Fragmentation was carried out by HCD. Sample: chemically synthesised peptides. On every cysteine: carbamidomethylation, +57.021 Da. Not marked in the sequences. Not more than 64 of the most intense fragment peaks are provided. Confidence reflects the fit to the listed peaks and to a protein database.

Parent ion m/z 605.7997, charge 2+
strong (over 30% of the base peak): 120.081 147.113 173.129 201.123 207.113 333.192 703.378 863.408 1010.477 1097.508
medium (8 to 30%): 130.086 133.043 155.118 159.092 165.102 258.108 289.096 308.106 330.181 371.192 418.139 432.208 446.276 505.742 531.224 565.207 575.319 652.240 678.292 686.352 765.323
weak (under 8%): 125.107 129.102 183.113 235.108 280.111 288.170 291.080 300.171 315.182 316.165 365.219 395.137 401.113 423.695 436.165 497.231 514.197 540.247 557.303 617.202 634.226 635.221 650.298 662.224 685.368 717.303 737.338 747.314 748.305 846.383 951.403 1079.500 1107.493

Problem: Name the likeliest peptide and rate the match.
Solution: LSFCQELWK
Certainty: 99%
Other candidates: none close

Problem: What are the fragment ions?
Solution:
m/z 120.081: imm F
m/z 129.102: y1-H2O+
m/z 130.086: y1-NH3+
m/z 133.043: imm C(cam)
m/z 147.113: y1+
m/z 159.092: imm W
m/z 173.129: a2+
m/z 183.113: b2-H2O+
m/z 201.123: b2+
m/z 207.113: int SF-CO
m/z 235.108: int SF
m/z 258.108: int QE
m/z 280.111: int FC-CO
m/z 289.096: int CQ
m/z 300.171: int LW
m/z 308.106: int FC
m/z 315.182: y2-H2O+
m/z 316.165: y2-NH3+
m/z 330.181: b3-H2O+
m/z 333.192: y2+
m/z 371.192: int QEL
m/z 395.137: int SFC
m/z 418.139: int CQE
m/z 423.695: y6-NH3++
m/z 432.208: y6++
m/z 436.165: int FCQ
m/z 446.276: y3+
m/z 497.231: y7-NH3++
m/z 505.742: y7++
m/z 531.224: int CQEL
m/z 540.247: y8-H2O++
m/z 557.303: y4-H2O+
m/z 565.207: int FCQE
m/z 575.319: y4+
m/z 685.368: y5-H2O+
m/z 686.352: y5-NH3+
m/z 703.378: y5+
m/z 747.314: b6-H2O+
m/z 765.323: b6+
m/z 846.383: y6-NH3+
m/z 863.408: y6+
m/z 1010.477: y7+
m/z 1079.500: y8-H2O+
m/z 1097.508: y8+

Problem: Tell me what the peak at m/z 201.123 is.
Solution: m/z 201.123 is due to b2+, that is, the first 2 residues (LS), charge 1+.

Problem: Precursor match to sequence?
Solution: Calculated m/z 605.7999 implies an error of -0.3 ppm.